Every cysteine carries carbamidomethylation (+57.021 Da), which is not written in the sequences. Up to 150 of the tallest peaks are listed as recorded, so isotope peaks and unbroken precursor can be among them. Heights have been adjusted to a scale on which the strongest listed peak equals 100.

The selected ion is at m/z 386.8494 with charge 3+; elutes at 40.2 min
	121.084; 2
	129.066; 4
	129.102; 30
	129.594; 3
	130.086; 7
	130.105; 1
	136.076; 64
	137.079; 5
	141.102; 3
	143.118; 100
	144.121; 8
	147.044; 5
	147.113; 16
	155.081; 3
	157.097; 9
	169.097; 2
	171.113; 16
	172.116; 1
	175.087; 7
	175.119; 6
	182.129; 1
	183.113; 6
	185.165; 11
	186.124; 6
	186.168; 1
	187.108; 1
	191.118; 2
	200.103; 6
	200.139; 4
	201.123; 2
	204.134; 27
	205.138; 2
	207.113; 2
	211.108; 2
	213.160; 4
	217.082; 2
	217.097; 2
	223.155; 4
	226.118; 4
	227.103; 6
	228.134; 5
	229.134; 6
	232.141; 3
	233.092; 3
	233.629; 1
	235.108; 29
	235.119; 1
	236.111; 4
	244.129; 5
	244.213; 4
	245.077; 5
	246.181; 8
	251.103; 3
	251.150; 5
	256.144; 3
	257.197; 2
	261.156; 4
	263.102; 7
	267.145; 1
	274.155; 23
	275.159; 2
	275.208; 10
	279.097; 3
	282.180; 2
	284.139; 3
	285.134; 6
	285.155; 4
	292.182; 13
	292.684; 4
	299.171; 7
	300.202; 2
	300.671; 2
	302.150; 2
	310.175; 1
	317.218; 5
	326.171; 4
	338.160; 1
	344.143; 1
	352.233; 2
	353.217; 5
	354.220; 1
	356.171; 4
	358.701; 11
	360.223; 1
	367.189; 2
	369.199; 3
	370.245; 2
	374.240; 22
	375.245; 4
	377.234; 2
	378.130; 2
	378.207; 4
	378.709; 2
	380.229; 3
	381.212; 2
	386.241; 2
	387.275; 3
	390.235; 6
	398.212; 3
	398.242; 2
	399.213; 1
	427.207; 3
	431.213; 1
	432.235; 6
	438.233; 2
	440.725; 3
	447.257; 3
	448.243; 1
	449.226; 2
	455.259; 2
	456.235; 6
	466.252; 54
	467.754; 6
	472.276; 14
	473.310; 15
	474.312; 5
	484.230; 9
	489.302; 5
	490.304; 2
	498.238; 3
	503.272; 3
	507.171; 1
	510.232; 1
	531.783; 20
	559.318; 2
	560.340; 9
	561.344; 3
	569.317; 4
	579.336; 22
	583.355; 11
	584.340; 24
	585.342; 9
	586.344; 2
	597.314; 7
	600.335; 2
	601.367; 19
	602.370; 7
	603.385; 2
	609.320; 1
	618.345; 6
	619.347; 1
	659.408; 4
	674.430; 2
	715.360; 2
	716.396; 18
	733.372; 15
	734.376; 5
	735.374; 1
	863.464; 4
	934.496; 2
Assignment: YDFDEVDKK
Confidence: almost certain, 99%
PTMs: none; Monoisotopic mass: 1157.5241 Da; Precursor mass error: +2.0 ppm; Explained intensity: 21%; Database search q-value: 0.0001; From protein: Phosphoglucomutase (PGM, O15820); Protein's organism: Entamoeba histolytica; Measured neutral mass: 1157.526 Da; Residues whose order the peaks leave open: none
Peaks accounted for: [(129.102, "y1-H2O"), (129.594, "y2-NH3²⁺"), (130.086, "y1-NH3"), (130.105, "y1-H2O iso1"), (136.076, "immonium Y"), (137.079, "immonium Y iso1"), (147.113, "y1"), (187.108, "y3-NH3²⁺"), (251.103, "a2"), (257.197, "y2-H2O"), (275.208, "y2"), (279.097, "b2"), (300.671, "y5-H2O²⁺"), (367.189, "y6²⁺"), (390.235, "y3"), (440.725, "y7²⁺"), (472.276, "y4-NH3"), (489.302, "y4"), (490.304, "y4 iso1"), (498.238, "y8²⁺"), (600.335, "y5-H2O"), (618.345, "y5"), (619.347, "y5 iso1"), (715.360, "y6-H2O"), (733.372, "y6"), (734.376, "y6 iso1"), (735.374, "y6 iso2")]
Likely interfering peptide: GIQVGIGK, charge 2, m/z 386.24; its peaks: b2 171.113, y2 204.134, b3 299.171, y3 317.218, y4 374.240, b4 398.242, b5 455.259, y5 473.310, y6 601.367

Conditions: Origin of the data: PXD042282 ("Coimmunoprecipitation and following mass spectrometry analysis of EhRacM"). Sample origin: Entamoeba histolytica HM-1:IMSS. Recorded for this sample: strain: HM-1:IMSS; material: trophozoites; genotype: HA-EhRacM overexpression; treatment: DSP crosslinking; medium: BIS medium; extract: anti-HA co-immunoprecipitation eluate. Proteolytic enzyme: trypsin. The mass spectrometer was Orbitrap Fusion Lumos.